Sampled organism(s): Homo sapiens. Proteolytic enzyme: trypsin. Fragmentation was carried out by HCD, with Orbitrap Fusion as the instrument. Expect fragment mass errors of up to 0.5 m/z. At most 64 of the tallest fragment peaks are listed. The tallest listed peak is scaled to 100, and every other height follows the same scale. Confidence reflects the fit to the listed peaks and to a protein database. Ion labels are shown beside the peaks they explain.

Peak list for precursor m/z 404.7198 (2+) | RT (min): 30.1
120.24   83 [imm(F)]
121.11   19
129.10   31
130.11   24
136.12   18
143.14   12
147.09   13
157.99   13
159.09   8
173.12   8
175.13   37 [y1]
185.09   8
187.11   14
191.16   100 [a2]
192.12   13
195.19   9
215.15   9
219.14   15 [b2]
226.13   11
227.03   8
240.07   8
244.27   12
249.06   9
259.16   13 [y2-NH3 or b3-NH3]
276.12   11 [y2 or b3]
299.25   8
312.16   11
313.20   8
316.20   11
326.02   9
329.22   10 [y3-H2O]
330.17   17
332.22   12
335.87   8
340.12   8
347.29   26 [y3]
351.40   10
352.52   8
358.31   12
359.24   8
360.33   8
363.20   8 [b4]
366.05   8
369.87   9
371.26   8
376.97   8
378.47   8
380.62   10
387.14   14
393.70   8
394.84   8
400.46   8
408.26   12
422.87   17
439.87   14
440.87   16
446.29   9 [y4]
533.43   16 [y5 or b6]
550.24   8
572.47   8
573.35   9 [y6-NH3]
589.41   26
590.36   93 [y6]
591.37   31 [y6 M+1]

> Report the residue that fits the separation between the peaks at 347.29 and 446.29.
Observed 99.00, residue mass 99.07, matched to valine (V).

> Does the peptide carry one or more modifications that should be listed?
No modification to report.

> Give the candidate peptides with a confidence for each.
{"AFGSVATR": "confident, 99%"}

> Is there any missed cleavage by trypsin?
No missed cleavages.